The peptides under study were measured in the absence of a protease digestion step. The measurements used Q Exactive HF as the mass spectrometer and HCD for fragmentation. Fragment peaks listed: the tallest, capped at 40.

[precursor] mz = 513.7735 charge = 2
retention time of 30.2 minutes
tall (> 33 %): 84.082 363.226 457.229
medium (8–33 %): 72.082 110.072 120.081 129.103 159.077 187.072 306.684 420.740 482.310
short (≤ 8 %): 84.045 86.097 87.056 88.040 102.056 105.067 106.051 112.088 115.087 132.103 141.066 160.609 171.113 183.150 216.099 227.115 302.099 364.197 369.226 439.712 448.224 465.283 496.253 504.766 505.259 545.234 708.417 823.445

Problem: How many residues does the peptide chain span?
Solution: 9 residues long.

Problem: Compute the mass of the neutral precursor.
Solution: The expression (m/z − 1.00728) × 2 evaluates to 1025.532 Da.

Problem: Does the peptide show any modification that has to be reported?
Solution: No, nothing to report.

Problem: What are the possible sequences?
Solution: GEDSRPPRL - 0.98

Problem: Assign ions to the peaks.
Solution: {"immonium E-H2O": 84.045, "immonium L/I": 86.097, "immonium D": 88.040, "immonium E": 102.056, "immonium R-NH3": 112.088, "y1": 132.103, "a2": 159.077, "b2": 187.072, "b3": 302.099, "y6++": 363.226, "y7++": 420.740, "b8-NH3++": 439.712, "b8++": 448.224, "y4-NH3": 465.283, "y4": 482.310, "p-H2O++": 504.766, "p-NH3++": 505.259, "b5": 545.234, "y6-NH3": 708.417, "y7-NH3": 823.445}

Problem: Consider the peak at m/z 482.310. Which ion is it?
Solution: At m/z 482.310 the ion is y4, which denotes the last 4 residues (PPRL), charge 1+.